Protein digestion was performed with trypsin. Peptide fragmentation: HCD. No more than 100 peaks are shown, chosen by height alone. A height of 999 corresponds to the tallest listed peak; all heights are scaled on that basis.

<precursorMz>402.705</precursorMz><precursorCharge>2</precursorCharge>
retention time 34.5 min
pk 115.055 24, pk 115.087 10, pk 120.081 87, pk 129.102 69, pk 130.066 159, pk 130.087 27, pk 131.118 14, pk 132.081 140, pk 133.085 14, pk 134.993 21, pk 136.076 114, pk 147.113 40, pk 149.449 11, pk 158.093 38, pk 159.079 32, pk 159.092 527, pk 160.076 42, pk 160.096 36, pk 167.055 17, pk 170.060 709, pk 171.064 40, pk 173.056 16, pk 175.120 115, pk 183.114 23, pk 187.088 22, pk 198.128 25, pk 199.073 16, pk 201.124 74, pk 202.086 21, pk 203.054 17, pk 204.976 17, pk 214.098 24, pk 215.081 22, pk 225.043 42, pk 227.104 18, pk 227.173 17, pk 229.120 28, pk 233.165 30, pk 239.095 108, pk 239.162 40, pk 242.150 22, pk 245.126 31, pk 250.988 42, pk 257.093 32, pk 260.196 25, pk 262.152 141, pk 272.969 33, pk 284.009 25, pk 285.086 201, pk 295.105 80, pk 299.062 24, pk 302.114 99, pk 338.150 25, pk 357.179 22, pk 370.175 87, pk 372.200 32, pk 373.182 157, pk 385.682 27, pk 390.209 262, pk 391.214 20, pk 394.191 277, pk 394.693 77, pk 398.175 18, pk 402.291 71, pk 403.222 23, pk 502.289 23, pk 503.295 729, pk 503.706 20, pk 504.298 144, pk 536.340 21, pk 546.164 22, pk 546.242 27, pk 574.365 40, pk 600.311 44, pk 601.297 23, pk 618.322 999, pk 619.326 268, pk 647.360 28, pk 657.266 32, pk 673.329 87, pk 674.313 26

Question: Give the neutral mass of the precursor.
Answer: Multiplying (m/z − 1.00728) by 2 gives a neutral mass of 803.395 Da.

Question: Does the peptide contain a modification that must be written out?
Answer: Yes; deamidation on N2.

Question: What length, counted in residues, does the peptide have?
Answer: Peptide length = 6 residues.

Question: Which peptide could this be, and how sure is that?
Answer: WN[Deamidated]LQSR
How sure: 0.99

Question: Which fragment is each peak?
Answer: 158.093: y1-NH3, 159.092: immonium W, 160.096: immonium W 13C, 175.120: y1, 201.124: int(N[Deamidated]L-CO), 229.120: int(N[Deamidated]L), 242.150: int(LQ), 245.126: y2-NH3, 262.152: y2, 285.086: b2-NH3, 302.114: b2, 357.179: int(N[Deamidated]LQ), 372.200: y3-H2O, 373.182: y3-NH3, 390.209: y3, 391.214: y3 13C, 394.191: prec-NH3++, 394.693: prec-NH3++ 13C, 398.175: b3-NH3, 503.295: y4, 504.298: y4 13C, 600.311: y5-H2O, 601.297: y5-NH3, 618.322: y5, 619.326: y5 13C

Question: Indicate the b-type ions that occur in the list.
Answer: b2.

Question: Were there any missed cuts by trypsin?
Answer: None were missed.

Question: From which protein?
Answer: Protein BCAP (ODF2L, Q9ULJ1), residues 217 to 222.